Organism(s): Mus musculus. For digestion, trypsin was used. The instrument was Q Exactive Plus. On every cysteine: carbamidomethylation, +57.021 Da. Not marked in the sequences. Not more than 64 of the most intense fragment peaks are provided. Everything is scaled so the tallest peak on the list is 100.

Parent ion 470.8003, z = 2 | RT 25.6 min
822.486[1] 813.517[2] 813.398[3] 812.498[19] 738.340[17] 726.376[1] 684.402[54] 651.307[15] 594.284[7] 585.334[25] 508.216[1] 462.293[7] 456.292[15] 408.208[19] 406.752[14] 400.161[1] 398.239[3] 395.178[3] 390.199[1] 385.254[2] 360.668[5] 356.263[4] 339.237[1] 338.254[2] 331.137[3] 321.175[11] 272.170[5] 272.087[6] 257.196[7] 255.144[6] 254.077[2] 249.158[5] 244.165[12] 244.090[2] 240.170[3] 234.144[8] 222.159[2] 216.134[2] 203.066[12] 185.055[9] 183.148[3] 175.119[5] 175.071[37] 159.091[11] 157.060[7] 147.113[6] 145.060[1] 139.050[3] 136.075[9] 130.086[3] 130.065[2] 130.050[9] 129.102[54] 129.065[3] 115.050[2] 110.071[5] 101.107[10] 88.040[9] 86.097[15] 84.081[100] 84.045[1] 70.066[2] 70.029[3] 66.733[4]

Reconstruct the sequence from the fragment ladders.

The uncharged mass of the precursor at m/z 470.8003 (2+) is 939.586 Da.

The y series goes from the C-terminus, and its starting value is water plus a proton (19.018):
y1 175.119: +156.101 = R
y2 272.170: +97.051 = P
y3 385.254: +113.084 = L/I
y4 456.292: +71.038 = A
y5 585.334: +129.042 = E
y6 684.402: +99.068 = V
y7 812.498: +128.096 = K
Step from the last y ion to MH+: 128.10 = K

Stepping through the b ions from the N-terminus, beginning from a proton (1.007):
b2 257.196: +256.189 = a gap consistent with K + K
b3 356.263: +99.067 = V

The spectrum matches KKVEALPR, whose calculated mass is 939.587 Da. The masses do not tell L from I, so that choice is not read from the ladders.

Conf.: 0.99
Marked peaks: 84.081 Imm-K-NH3; 684.402 y6; 585.334 y5; 812.498 y7; 86.097 Imm-L/I; 456.292 y4; 406.752 y7++; 101.107 a1; 257.196 b2; 255.144 y2-NH3; 272.170 y2; 175.119 y1; 356.263 b3; 240.170 b2-NH3; 398.239 y7-NH3++; 70.066 Imm-P; 385.254 y3; 338.254 b3-H2O; 339.237 b3-NH3; 84.045 Imm-E-H2O